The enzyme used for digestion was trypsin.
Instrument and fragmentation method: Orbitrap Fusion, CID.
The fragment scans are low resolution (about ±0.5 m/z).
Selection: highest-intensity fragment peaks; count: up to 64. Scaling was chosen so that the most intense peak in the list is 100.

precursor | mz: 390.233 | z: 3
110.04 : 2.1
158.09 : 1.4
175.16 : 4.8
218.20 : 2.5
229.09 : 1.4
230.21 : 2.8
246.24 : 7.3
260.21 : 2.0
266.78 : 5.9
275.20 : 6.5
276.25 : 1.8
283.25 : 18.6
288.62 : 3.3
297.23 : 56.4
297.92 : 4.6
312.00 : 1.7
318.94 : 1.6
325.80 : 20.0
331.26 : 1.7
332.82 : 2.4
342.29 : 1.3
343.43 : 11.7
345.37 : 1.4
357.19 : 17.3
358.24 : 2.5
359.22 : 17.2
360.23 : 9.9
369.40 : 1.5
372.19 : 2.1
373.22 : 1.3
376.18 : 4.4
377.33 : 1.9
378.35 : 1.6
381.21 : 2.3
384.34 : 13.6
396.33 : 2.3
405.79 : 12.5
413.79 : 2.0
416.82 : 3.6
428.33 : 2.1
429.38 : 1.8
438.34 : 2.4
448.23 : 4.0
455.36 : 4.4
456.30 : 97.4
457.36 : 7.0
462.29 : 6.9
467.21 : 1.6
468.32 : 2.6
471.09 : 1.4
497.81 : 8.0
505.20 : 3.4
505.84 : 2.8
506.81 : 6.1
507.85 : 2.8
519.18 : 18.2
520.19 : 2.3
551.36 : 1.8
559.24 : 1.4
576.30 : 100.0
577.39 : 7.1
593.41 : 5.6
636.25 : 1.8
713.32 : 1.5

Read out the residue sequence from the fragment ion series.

The neutral mass of the precursor (m/z 390.233, 3+) is 1167.677 Da.

With water plus a proton (19.018) as the starting point, the y ladder from the C-terminus reads:
y1 175.16: +156.14 = R
y2 246.24: +71.08 = A
y3 359.22: +112.98 = L/I
y4 519.18: +159.96 = C(+57.02)
y5 576.30: +57.12 = G
y6 713.32: +137.02 = H
The whole peptide (MH+) lies 455.36 above the last y ion, matching a gap that fits E + P, or L/I + L/I, after taking off the terminal +229.16 (order open)

In the b series, reading runs from the N-terminus and begins at a proton (1.007):
b1 343.43: +342.42 = L/I with the terminal +229.16
b2 456.30: +112.87 = L/I
b3 593.41: +137.11 = H

The peptide comes out as (tmt)-ILHGC(cam)LAR, calculated mass 1167.675 Da. Telling L from I takes more than these masses.

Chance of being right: 99%
Interpreted peaks: 175.16 y(1); 246.24 y(2); 359.22 y(3); 519.18 y(4); 260.21 y(4)++; 576.30 y(5); 288.62 y(5)++; 713.32 y(6); 357.19 y(6)++; 343.43 b(1); 456.30 b(2); 593.41 b(3); 297.23 b(3)++; 325.80 b(4)++; 405.79 b(5)++; 462.29 b(6)++; 497.81 b(7)++; 438.34 b(2)-H2O; 428.33 a(2); 384.34 parent-H2O+++; 110.04 imm(H); 457.36 b(2) M+1; 520.19 y(4) M+1; 577.39 y(5) M+1